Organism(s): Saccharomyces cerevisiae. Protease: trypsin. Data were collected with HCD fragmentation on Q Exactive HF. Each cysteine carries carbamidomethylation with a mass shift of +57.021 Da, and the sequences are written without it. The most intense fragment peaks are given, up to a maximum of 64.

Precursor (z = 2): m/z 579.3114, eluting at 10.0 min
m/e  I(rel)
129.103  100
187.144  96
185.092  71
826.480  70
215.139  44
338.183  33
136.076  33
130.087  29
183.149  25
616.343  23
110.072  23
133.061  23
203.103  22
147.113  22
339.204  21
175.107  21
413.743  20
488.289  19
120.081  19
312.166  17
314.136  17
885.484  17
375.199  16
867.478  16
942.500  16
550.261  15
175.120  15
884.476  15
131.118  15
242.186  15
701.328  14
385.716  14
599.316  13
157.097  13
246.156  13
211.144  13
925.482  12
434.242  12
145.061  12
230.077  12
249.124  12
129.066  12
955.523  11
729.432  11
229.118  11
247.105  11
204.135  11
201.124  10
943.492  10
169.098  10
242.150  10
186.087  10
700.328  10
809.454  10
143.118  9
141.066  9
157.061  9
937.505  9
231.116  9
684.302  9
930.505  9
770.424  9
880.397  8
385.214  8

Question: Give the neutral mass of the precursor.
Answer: The neutral mass is 1156.608 Da, from (m/z − 1.00728) × 2.

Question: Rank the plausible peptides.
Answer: TTEPIQLNNK, 0.99

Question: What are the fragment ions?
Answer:
129.10 y1-18
185.09 b2-18
826.48 y7
130.09 y1-17
616.34 y5
203.10 b2
147.11 y1
339.20 internal PIQ
175.11 a2
413.74 y7^2
488.29 y4
314.14 b3-18
375.20 y3
599.32 y5-17
955.52 y8
729.43 y6
809.45 y7-17
937.51 y8-18

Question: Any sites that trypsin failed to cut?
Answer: Zero missed sites.

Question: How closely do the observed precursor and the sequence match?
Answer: By calculation the m/z is 579.3117, which means an error of -0.5 ppm.

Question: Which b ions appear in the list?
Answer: b2.

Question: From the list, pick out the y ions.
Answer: y1, y3, y4, y5, y6, y7 and y8.